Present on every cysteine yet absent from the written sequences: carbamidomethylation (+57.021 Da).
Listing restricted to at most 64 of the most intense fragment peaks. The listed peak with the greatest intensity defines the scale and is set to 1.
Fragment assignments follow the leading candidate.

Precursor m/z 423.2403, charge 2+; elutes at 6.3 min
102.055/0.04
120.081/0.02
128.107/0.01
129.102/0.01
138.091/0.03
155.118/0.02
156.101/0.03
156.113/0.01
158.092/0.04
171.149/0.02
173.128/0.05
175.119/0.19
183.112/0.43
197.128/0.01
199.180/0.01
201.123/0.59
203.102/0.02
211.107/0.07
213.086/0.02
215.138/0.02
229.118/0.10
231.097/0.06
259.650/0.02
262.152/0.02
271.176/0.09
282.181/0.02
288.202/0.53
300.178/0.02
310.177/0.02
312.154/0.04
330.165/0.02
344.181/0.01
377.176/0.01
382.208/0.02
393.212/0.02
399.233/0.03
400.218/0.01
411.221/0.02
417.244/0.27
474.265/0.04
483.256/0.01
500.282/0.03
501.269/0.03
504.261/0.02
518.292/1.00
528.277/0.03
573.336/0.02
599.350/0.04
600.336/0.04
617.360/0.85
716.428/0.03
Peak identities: y1 = 175.119, y2 = 288.202, y3 = 417.244, y4 = 518.292, y4^2 = 259.650, y5 = 617.360, y6 = 716.428, b2 = 229.118, y1-17 = 158.092, y2-17 = 271.176, y3-18 = 399.233, y3-17 = 400.218, y4-18 = 500.282, y4-17 = 501.269, y5-18 = 599.350, y5-17 = 600.336, y5-18^2 = 300.178, b2-18 = 211.107, b3-18 = 310.177, b4-18 = 411.221, a1 = 102.055, a2 = 201.123, internal TE-28 = 203.102, internal TE-18 = 213.086, internal TE = 231.097, internal VTE-18 = 312.154, internal VTE = 330.165, internal TEI = 344.181
Peptide: EVVTEIR [secure, 99%]
Elemental formula: C36H64N10O13; Monoisotopic mass: 844.4654 Da; Matched intensity: 82%; Backbone bonds with an ion: 6 of 6; Observed mass: 844.466 Da; Order not shown by the fragments: none

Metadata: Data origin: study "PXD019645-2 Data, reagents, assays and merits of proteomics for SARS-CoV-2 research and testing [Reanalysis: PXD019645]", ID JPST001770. Protein digestion was performed with trypsin. The measurements were made on Orbitrap Fusion Lumos.